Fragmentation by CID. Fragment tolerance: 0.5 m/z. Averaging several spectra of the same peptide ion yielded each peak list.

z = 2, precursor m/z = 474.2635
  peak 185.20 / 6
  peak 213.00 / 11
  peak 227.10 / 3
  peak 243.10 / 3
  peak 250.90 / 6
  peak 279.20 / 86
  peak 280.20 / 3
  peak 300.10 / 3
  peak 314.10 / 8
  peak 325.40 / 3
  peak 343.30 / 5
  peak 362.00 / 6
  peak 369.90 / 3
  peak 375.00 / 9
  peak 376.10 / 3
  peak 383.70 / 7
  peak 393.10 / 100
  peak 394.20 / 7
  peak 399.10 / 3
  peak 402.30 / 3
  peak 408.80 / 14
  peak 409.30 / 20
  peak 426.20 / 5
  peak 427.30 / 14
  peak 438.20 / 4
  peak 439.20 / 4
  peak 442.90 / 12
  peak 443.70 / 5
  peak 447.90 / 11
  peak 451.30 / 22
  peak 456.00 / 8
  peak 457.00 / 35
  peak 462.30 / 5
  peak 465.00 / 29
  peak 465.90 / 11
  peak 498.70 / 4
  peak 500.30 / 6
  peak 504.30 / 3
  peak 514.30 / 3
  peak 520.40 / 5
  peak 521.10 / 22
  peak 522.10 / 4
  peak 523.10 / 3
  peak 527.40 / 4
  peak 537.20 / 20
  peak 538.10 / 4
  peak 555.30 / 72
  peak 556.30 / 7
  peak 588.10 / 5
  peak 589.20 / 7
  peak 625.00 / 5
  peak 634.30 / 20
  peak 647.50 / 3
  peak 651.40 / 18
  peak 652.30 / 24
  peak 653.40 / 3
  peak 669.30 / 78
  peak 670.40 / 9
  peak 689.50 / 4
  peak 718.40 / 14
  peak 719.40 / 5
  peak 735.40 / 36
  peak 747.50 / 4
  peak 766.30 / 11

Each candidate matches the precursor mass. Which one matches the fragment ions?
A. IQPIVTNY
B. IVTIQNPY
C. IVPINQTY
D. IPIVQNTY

Which one? B, IVTIQNPY. Matched b and y ions stand at 2 for A, 11 for B, 4 for C and 1 for D.

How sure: 99%
Ions assigned: 279.20 [y2], 393.10 [y3], 521.10 [y4], 634.30 [y5], 735.40 [y6], 213.00 [b2], 314.10 [b3], 427.30 [b4], 555.30 [b5], 669.30 [b6], 766.30 [b7], 375.00 [y3-H2O], 409.30 [b4-H2O], 537.20 [b5-H2O], 651.40 [b6-H2O], 652.30 [b6-NH3], 185.20 [a2], 465.00 [prec-H2O 2+], 394.20 [y3 isotope], 522.10 [y4 isotope], 538.10 [b5-H2O isotope], 556.30 [b5 isotope], 653.40 [b6-NH3 isotope], 670.40 [b6 isotope]